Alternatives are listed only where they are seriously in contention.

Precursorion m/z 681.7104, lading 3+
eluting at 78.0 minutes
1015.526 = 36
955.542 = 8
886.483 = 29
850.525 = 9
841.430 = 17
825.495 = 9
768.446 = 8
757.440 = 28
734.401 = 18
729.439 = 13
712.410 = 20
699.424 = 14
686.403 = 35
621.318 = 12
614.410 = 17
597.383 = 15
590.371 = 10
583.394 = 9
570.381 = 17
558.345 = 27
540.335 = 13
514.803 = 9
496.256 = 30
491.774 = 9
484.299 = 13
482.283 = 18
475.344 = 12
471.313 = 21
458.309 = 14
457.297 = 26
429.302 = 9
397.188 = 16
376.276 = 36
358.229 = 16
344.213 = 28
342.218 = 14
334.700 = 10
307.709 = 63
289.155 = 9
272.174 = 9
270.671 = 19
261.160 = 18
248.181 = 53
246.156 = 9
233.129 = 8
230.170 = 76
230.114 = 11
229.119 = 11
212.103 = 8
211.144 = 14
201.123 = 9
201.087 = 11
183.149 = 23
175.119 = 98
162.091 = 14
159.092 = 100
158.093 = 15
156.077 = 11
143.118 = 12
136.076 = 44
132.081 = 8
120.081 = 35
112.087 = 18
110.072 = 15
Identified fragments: y1 +R = 175.119, y5 = 614.410, y5^2+ = 307.709, y6 +D = 729.439, y8^2+ +WI = 514.803, b1 +(tmt)-N = 344.213, b2 +L = 457.297, b3 +T = 558.345, b4 +Q = 686.403, b5 +A = 757.440, b6 +E = 886.483, b7 +E = 1015.526, y1-17 = 158.093, y4-17 = 484.299, y5-17 = 597.383, y6-17 = 712.410, y7-17 = 825.495, b3-18 = 540.335, a2 = 429.302, AE internal = 201.087, ID-28 internal = 201.123, TQ-18 internal = 212.103, ID internal = 229.119, TQ internal = 230.114, imm(R-17) = 112.087, imm(W) = 159.092, tag ion = 230.170
Candidate: (tmt)-NLTQAEEWIDLAVRR, 99%
Chemical formula: C87[13C]4H148N25[15N]O27
Monoisotopic mass: 2042.1112 Da
Precursor mass error: -0.9 ppm
Explained intensity: 55%
Cleavages seen: 10 of 14
Measured neutral mass: 2042.109 Da
Likely interfering peptide: (tmt)-QLVEQAGISNAAFVEVPFDHLGR (4+), giving b2 = 471.313, y4 = 482.283, b3 = 570.381, b4 = 699.424, y7 = 841.430, b7 = 955.542

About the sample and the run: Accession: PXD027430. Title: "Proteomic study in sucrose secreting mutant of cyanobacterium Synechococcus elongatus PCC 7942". Sample: Synechococcus elongatus PCC 7942 = FACHB-805. Recorded for this sample: strain: PCC 7942. The protein sample was treated with trypsin for digestion. Instrument used: Q Exactive HF.